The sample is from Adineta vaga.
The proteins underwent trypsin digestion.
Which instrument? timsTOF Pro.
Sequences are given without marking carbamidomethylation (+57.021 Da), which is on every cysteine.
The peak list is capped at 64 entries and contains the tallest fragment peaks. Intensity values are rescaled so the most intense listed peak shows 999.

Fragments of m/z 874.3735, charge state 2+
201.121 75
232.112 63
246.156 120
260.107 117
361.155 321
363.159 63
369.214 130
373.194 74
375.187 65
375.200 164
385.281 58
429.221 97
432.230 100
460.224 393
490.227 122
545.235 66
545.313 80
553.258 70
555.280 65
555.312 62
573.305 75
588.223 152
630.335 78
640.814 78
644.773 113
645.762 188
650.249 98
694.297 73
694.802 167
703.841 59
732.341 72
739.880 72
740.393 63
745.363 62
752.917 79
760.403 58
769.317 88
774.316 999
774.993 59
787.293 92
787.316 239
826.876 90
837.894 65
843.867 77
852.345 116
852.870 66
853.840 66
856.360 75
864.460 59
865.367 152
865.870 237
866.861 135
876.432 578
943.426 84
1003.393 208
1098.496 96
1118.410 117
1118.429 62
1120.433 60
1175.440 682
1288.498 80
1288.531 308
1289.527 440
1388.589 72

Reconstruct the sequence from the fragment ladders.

The precursor has m/z 874.3735 and charge 2+, which gives a neutral mass of 1746.732 Da.

Here is the y series, read from the C-terminus and starting from water plus a proton (19.018):
y2 246.156: +227.138 = maybe A + R, or L/I + N, or Q + V; order not shown
y3 375.200: +129.044 = E
y4 490.227: +115.027 = D
y5 650.249: +160.022 = C(+57.02)
y6 787.316: +137.067 = H
y8 1003.393: +216.077 = maybe D + T, or E + S; order not shown
y9 1118.410: +115.017 = D
y10 1175.440: +57.030 = G
y11 1288.531: +113.091 = L/I
How far from the last y ion to MH+? 459.21 = a gap that this step does not resolve

The b ions, taken from the N-terminus, build up from a proton (1.007):
b2 201.121: +200.114 = maybe L/I + S, or T + V; order not shown
b3 361.155: +160.034 = C(+57.02)
b4 460.224: +99.069 = V
b5 573.305: +113.081 = L/I
b6 630.335: +57.030 = G
b7 745.363: +115.028 = D
b ion 1098.496: +353.133 = a gap that this step does not resolve

These steps get as far as [200.114 Da]CVLGD[216.077 Da]HCDE[227.138 Da], leaving the gaps open. Read L as L or I.

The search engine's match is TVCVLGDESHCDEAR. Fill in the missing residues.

TV weighs 200.116, for the gap of 200.114.
ES weighs 216.075, for the gap of 216.077.
AR weighs 227.138, for the gap of 227.138.
Its calculated mass is 1746.730 Da, and the precursor gives 1746.732.

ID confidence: 0.99
Fragment annotation:
- 201.121: b(2)
- 232.112: int VC-CO
- 246.156: y(2)
- 260.107: int VC
- 361.155: b(3)
- 373.194: int CVL
- 375.200: y(3)
- 432.230: a(4)
- 460.224: b(4)
- 490.227: y(4)
- 545.313: a(5)
- 573.305: b(5)
- 588.223: y(10) 2+
- 630.335: b(6)
- 644.773: y(11) 2+
- 650.249: y(5)
- 694.297: y(12) 2+
- 745.363: b(7)
- 769.317: y(6)-H2O
- 774.316: y(13) 2+
- 787.316: y(6)
- 865.367: precursor-H2O 2+
- 865.870: precursor-NH3 2+
- 943.426: b(9)-H2O
- 1003.393: y(8)
- 1098.496: b(10)
- 1118.410: y(9)
- 1175.440: y(10)
- 1288.531: y(11)
- 1289.527: y(11) 13C